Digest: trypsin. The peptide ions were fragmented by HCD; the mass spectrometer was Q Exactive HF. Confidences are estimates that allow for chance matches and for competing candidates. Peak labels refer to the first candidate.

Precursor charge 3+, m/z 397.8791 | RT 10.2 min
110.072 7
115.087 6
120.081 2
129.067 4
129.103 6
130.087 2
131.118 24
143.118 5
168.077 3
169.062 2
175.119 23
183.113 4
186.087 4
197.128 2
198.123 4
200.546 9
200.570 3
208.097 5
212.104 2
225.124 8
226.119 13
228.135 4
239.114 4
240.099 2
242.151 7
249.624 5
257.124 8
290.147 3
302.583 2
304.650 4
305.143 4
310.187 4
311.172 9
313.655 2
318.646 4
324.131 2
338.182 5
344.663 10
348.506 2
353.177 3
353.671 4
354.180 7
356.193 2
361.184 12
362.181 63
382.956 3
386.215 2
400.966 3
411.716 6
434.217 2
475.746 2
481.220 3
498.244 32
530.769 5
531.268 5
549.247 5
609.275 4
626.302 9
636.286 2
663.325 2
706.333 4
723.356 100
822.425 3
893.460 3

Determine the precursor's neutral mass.
Mass (neutral) 1190.615 Da, computed as (m/z − 1.00728) × 3.

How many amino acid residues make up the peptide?
11 residues long.

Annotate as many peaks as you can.
175.119: y1; 290.147: y2; 361.184: y3; 498.244: y4; 249.624: y4 2+; 626.302: y5; 313.655: y5 2+; 723.356: y6; 362.181: y6 2+; 822.425: y7; 411.716: y7 2+; 893.460: y8; 475.746: y9 2+; 242.151: b2; 481.220: y4-NH3; 609.275: y5-NH3; 304.650: y5-H2O 2+; 305.143: y5-NH3 2+; 706.333: y6-NH3; 353.671: y6-NH3 2+; 530.769: y10-H2O 2+; 225.124: b2-NH3; 129.067: internal GA; 186.087: internal QG; 197.128: internal VP; 198.123: internal PQ-CO; 226.119: internal PQ; 228.135: internal GAV; 257.124: internal QGA; 324.131: internal HAD; 356.193: internal QGAV; 434.217: internal PQHA; 549.247: internal PQHAD; 110.072: imm(H); 531.268: y10-H2O 2+ isotope

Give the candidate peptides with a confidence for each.
IQGAVPQHADR 0.99

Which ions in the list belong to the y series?
y1, y2, y3, y4, y5, y6, y7, y8 and y9.

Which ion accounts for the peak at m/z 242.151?
m/z 242.151 = b2; the first 2 residues (IQ), charge 1+.

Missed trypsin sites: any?
It has none.